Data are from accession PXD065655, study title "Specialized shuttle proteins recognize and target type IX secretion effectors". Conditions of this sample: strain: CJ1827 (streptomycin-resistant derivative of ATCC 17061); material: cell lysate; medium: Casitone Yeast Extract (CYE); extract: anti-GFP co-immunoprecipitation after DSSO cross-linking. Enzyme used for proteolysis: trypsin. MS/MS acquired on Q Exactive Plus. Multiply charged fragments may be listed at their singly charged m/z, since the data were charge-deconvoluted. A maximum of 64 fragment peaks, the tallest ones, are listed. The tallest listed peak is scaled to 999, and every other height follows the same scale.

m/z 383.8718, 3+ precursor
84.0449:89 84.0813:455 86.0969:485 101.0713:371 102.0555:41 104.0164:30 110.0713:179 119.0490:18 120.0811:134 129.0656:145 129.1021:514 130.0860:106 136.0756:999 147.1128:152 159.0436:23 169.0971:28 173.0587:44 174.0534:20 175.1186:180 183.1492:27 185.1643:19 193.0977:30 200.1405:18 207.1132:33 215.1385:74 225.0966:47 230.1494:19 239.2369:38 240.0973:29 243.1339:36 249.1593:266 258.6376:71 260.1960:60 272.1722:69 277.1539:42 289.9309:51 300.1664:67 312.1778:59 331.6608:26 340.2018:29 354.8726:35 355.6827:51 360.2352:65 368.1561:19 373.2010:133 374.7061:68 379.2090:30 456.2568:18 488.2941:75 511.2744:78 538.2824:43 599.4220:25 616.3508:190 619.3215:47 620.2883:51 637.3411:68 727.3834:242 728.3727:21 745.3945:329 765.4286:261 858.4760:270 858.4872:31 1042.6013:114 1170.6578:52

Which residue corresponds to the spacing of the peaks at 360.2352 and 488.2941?
A difference of 128.0589 is observed; it matches glutamine (Q), residue mass 128.0586.

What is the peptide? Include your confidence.
GAYIEQQGKR
Match confidence: confident

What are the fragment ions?
175.1186	y1
360.2352	y3
488.2941	y4
616.3508	y5
745.3945	y6
373.2010	y6^2
858.4760	y7
511.2744	y8^2
129.0656	b2
300.1664	y5-NH3^2
727.3834	y6-H2O
728.3727	y6-NH3
538.2824	y9-NH3^2
101.0713	a2
215.1385	internal IE-CO
243.1339	internal IE
249.1593	internal YI-CO
277.1539	internal YI
84.0449	Imm-E-H2O
84.0813	Imm-K-NH3
86.0969	Imm-L/I
102.0555	Imm-E
136.0756	Imm-Y

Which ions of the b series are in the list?
b2.

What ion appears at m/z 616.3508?
m/z: 616.3508 | Ion: y5 | Description: the last 5 residues (QQGKR), charge 1+

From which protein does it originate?
Predicted Zn-dependent peptidase (SAMN05444388_101391, A0A1M5GG65), residues 550 to 559 (shared; other genes: 1).

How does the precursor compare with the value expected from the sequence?
The calculated m/z is 383.8719, so the error is -0.2 ppm.